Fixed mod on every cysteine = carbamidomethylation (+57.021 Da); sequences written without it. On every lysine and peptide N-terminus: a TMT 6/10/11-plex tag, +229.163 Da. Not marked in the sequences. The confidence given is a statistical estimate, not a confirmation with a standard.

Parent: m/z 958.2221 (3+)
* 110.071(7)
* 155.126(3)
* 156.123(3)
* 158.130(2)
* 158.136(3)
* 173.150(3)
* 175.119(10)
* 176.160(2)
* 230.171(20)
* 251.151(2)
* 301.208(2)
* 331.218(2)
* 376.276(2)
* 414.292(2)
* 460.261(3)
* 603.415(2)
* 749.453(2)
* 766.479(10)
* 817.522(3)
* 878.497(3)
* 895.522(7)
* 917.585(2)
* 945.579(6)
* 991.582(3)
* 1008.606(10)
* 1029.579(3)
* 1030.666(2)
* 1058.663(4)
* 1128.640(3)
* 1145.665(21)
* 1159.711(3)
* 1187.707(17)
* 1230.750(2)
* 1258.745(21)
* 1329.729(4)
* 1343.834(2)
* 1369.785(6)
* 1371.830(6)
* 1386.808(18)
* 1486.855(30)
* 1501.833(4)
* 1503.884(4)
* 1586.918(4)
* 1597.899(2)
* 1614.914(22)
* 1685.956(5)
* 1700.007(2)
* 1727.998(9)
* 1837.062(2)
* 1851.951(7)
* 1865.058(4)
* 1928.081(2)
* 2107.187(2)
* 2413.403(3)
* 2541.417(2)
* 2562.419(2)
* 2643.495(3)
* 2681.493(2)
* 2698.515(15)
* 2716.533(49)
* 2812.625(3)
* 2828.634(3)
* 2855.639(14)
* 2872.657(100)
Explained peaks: 110.07 = imm. H; 175.12 = y_1; 230.17 = whole tag; 251.15 = int. LH; 331.22 = b_1; 460.26 = b_2; 603.42 = y_3; 749.45 = y_4-NH3; 766.48 = y_4; 817.52 = b_3; 878.50 = y_5-NH3; 895.52 = y_5; 917.59 = a_4; 945.58 = b_4; 991.58 = y_6-NH3; 1008.61 = y_6; 1030.67 = a_5; 1058.66 = b_5; 1128.64 = y_7-NH3; 1145.67 = y_7; 1159.71 = a_6; 1187.71 = b_6; 1230.75 = a_7; 1258.75 = b_7; 1343.83 = a_8; 1369.79 = y_9-NH3; 1371.83 = b_8; 1386.81 = y_9; 1486.86 = b_9; 1501.83 = y_10; 1586.92 = a_10; 1597.90 = b_10-NH3; 1614.91 = b_10; 1685.96 = y_12; 1700.01 = a_11; 1728.00 = b_11; 1837.06 = a_12; 1865.06 = b_12; 1928.08 = y_14; 2107.19 = b_14; 2413.40 = y_16; 2872.66 = precursor
Possible peptides:
1) TEKQLEAIDQLHLEYAKR - 99%
Mods: only the fixed ones | Molecular formula: C120[13C]12H217N30[15N]3O37 | Theoretical neutral mass: 2871.6427 Da | Bond coverage: 16 of 17 | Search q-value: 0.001 | From protein: Alpha-actinin-4 (ACTN4, O43707) | Residues: 519-536 | Taxon: Homo sapiens | Neutral mass: 2871.644 Da | Stretches of unproven order: A16-K17

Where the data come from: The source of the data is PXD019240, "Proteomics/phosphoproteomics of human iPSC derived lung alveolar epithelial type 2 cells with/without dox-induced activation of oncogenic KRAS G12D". Organism(s): Homo sapiens. The sample: strain: iPSC line with NKX2-1 GFP and SFTPC tdTomato reporters; material: iPSC-derived alveolar epithelial type 2 cells; genotype: doxycycline-inducible KRAS G12D in AAVS1; extract: whole proteome; tmt mix: doxycycline vs vehicle. Protease for the digest: trypsin. Run on Q Exactive HF-X. Note that fragments of known charge are reported as if singly charged.